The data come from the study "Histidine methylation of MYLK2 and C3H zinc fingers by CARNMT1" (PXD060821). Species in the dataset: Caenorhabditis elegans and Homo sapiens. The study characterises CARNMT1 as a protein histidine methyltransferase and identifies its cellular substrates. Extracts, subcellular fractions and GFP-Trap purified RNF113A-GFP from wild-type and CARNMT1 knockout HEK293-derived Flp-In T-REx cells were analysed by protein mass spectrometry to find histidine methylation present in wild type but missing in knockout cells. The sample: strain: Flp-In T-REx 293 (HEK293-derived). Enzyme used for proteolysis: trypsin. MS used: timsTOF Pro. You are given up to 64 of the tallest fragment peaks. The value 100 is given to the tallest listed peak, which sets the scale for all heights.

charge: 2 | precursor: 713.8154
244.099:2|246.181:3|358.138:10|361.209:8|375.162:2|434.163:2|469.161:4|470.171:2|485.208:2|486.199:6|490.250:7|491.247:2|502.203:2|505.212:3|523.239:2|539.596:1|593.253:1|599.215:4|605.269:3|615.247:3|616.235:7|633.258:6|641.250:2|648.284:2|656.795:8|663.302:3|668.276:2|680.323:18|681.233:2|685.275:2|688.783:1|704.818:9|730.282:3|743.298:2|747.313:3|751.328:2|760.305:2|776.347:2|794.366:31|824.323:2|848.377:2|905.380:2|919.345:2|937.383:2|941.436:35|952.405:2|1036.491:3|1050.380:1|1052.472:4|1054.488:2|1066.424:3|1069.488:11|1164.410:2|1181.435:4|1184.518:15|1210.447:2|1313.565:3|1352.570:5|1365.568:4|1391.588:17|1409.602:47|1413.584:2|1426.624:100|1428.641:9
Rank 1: GGQDQFNW[+3.9949]EDVK
Probability: 90%
Modified residues: oxidation to kynurenine on W8 | Error: +0.1 ppm | Explained intensity: 69% | Protein: Multiple myeloma tumor-associated protein 2 (MMTAG2, Q9BU76) | Protein positions: 11-22 | Species: Homo sapiens | Precursor neutral mass: 1425.616 Da | Stretches of unproven order: V11-K12
Peak labels:
246.181: y2+ +VK
361.209: y3+ +D
490.250: y4+ +E
680.323: y5+ +W[+3.9949]
794.366: y6+ +N
941.436: y7+ +F
1069.488: y8+ +Q
1184.518: y9+ +D
656.795: y10++ +Q
358.138: b4+
486.199: b5+ +Q
633.258: b6+ +F
747.313: b7+ +N
937.383: b8+ +W[+3.9949]
1066.424: b9+ +E
1181.435: b10+ +D
663.302: y5-NH3+
776.347: y6-H2O+
1052.472: y8-NH3+
648.284: y10-NH3++
1352.570: y11-NH3+
469.161: b5-NH3+
615.247: b6-H2O+
616.235: b6-NH3+
730.282: b7-NH3+
1164.410: b10-NH3+
605.269: a6+
704.818: parent-H2O++
1426.624: parent+